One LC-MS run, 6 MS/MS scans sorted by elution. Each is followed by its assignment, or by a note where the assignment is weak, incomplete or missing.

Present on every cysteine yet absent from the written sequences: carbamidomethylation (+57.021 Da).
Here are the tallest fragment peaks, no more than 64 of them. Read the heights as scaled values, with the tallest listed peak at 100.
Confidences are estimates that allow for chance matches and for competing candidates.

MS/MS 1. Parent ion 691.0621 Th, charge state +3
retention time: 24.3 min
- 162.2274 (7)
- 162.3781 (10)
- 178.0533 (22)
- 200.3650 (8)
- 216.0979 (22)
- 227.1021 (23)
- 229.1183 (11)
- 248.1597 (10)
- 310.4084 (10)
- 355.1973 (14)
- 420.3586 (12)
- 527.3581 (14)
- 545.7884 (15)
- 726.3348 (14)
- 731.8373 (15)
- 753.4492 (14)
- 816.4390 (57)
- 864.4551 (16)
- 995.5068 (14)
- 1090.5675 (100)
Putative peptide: KLVVSPEKVPETSTEVVTK with an M+1 precursor
Estimated confidence: 0.90
Intensity explained: 53%
Cleavages seen: 5 of 18
Precursor neutral mass: 2070.164 Da (M+1 peak)
Annotated peaks: y2 248.16, y8 864.46, y10 1090.57, y10 2+ 545.79, b5 527.36, b7 753.45, int. PE 227.10, int. EV 229.12, int. PEK 355.20

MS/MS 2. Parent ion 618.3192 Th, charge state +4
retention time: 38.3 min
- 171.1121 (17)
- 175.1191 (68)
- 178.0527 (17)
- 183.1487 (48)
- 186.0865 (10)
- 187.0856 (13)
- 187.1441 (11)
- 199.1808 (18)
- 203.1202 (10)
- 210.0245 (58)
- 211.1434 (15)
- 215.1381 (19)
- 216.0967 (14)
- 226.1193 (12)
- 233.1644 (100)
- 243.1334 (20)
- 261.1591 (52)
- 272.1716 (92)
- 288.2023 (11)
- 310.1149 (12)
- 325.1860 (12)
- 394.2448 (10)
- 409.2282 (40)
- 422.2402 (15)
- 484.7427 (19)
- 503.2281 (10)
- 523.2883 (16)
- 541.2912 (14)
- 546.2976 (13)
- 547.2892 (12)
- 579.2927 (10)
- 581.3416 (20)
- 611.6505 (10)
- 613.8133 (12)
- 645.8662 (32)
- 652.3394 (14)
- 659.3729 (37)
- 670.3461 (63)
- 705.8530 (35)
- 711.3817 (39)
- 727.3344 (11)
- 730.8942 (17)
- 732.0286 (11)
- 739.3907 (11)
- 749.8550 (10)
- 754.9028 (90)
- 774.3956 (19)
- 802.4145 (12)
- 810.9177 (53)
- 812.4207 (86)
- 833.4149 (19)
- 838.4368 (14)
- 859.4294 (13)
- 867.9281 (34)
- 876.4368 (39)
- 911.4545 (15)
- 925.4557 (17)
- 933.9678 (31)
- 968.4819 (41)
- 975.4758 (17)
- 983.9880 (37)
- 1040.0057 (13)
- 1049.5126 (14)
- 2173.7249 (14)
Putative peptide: FLLETNQDSMEYRVVNNLKR with an M+1 precursor
Estimated confidence: 0.90
Intensity explained: 38%
Cleavages seen: 9 of 19
Precursor neutral mass: 2469.248 Da (M+1 peak)
Annotated peaks: y1 175.12, y9 2+ 581.34, y10 2+ 645.87, y11 2+ 711.38, y12 2+ 754.90, y13 2+ 812.42, y14 2+ 876.44, y16 2+ 983.99, b2 261.16, y14-NH3 2+ 867.93, y16-NH3 2+ 975.48, y17-NH3 2+ 1040.01, a2 233.16, precursor-NH3 4+ 613.81

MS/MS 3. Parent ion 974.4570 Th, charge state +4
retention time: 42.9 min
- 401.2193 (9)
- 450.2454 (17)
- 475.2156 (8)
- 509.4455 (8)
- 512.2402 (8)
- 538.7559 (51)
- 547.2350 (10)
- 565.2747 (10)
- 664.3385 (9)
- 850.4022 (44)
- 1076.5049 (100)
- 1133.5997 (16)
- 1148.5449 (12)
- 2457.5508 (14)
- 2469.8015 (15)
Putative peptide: VFSEKQAETLPCDDPVKAELEDDTVPEGEVDAGFR with an M+2 precursor
Estimated confidence: 0.60
Precursor neutral mass: 3893.799 Da (M+2 peak)
Annotated peaks: y4 450.25, y5 565.27, y6 664.34, y8 850.40, y10 1076.50, y10 2+ 538.76, b10 1133.60, b31 3+ 1148.54, int. PEGEV 512.24

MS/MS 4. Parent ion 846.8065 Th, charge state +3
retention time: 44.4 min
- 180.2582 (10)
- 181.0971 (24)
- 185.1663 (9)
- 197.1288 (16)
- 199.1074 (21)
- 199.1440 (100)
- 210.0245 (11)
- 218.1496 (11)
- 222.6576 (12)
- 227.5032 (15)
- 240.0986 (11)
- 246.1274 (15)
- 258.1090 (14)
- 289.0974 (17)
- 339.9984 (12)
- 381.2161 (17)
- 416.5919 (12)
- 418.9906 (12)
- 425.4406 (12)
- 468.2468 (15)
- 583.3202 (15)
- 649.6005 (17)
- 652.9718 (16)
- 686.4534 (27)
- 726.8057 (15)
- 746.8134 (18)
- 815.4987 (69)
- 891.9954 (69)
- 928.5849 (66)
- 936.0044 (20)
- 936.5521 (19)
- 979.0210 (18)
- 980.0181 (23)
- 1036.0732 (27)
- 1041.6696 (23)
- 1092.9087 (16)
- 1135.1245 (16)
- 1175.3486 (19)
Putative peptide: VVAPTISSPVCQEQLIEAGKLVAK with an M+1 precursor
Estimated confidence: 0.90
Intensity explained: 57%
Cleavages seen: 8 of 23
Precursor neutral mass: 2537.398 Da (M+1 peak)
Annotated peaks: y2 218.15, y7 686.45, y8 815.50, y9 928.58, y10 1041.67, y16 2+ 892.00, y18 2+ 979.02, b2 199.14, int. PT-H2O 181.10, int. PV 197.13, int. PT 199.11, int. QE-H2O 240.10, int. QE 258.11, int. CQ 289.10

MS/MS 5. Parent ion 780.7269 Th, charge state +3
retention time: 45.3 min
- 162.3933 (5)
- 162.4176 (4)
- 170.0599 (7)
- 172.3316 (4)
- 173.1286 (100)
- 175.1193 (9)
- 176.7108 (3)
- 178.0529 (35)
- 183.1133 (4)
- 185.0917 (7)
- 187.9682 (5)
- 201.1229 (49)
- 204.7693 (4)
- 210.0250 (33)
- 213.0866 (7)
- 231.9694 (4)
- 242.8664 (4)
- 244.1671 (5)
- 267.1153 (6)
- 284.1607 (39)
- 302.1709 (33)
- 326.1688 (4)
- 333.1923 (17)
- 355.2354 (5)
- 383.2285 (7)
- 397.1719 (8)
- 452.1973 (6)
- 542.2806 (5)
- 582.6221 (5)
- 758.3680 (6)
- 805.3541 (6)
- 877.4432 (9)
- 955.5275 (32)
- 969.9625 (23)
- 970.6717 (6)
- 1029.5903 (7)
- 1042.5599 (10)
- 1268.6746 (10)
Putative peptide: TVTVWGSDAGVSHSPPSDLLWK with an M+1 precursor
Estimated confidence: 0.90
Intensity explained: 62%
Cleavages seen: 6 of 21
Precursor neutral mass: 2339.159 Da (M+1 peak)
Annotated peaks: y2 333.19, y8 955.53, y9 1042.56, y18 2+ 969.96, b2 201.12, b3 302.17, b2-H2O 183.11, b3-H2O 284.16, b4-H2O 383.23, a2 173.13, int. SP 185.09, int. PPSD 397.17

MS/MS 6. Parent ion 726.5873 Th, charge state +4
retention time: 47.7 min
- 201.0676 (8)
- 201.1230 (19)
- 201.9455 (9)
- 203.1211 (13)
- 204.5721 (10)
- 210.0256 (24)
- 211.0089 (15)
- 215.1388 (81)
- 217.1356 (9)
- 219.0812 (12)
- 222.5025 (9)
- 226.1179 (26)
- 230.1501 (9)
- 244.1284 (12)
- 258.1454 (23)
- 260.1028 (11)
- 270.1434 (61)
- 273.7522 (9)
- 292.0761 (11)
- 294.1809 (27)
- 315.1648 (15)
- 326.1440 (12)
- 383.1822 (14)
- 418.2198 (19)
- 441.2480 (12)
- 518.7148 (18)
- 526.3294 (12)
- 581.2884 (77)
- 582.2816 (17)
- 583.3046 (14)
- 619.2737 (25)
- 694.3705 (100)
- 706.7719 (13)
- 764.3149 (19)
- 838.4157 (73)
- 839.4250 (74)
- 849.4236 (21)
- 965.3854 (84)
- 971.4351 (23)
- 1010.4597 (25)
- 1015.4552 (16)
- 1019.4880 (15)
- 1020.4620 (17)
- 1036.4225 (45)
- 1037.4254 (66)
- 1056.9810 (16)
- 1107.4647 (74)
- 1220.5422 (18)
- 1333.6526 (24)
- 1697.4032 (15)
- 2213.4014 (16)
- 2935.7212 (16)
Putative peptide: STVMCLDWHPNNILLAAGSSDFHCR with an M+2 precursor
Estimated confidence: 0.85
Intensity explained: 29%
Cleavages seen: 5 of 24
Precursor neutral mass: 2902.320 Da (M+2 peak)
Annotated peaks: y4 619.27, y8 965.39, y9 1036.42, y9 2+ 518.71, y10 1107.46, y11 1220.54, b3-H2O 270.14, int. PNN 326.14, y9 13C 1037.43

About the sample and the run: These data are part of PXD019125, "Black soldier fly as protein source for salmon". organism=Salmo salar. Conditions of this sample: material: skin mucus; time: 7 weeks of feeding. The enzyme used for digestion was trypsin. Run on Q Exactive, fragmented with HCD.